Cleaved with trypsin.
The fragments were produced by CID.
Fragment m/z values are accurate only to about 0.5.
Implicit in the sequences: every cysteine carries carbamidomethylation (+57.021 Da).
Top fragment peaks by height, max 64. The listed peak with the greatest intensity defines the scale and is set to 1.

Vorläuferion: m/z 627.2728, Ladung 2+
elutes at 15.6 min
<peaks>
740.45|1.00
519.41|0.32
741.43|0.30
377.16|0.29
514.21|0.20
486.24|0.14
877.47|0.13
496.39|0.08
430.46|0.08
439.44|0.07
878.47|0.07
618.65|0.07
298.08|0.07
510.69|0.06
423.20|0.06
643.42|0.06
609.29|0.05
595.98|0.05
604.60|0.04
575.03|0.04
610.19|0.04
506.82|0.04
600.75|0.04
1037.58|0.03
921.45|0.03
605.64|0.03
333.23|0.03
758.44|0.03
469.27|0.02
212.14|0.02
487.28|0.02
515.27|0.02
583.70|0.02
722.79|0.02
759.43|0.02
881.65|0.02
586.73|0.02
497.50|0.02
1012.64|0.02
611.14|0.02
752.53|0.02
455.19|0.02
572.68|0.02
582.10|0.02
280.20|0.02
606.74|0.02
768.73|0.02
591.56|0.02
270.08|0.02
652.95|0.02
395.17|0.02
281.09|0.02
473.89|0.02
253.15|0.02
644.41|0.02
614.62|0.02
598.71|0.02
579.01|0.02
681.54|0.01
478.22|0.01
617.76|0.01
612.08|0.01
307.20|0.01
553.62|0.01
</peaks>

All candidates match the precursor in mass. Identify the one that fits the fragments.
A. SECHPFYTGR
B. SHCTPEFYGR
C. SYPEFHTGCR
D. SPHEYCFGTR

(A)
The number of matched b and y ions is 14 for A, 6 for B, 1 for C and 5 for D.

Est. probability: 99%
Peak labels: 333.23 [y3], 377.16 [b3], 439.44 [y7^2], 486.24 [a4], 496.39 [y4], 497.50 [y4 isotope], 514.21 [b4], 515.27 [b4 isotope], 519.41 [y8^2], 643.42 [y5], 644.41 [y5 isotope], 740.45 [y6], 741.43 [y6 isotope], 758.44 [b6], 877.47 [y7], 878.47 [y7 isotope], 921.45 [b7], 1037.58 [y8]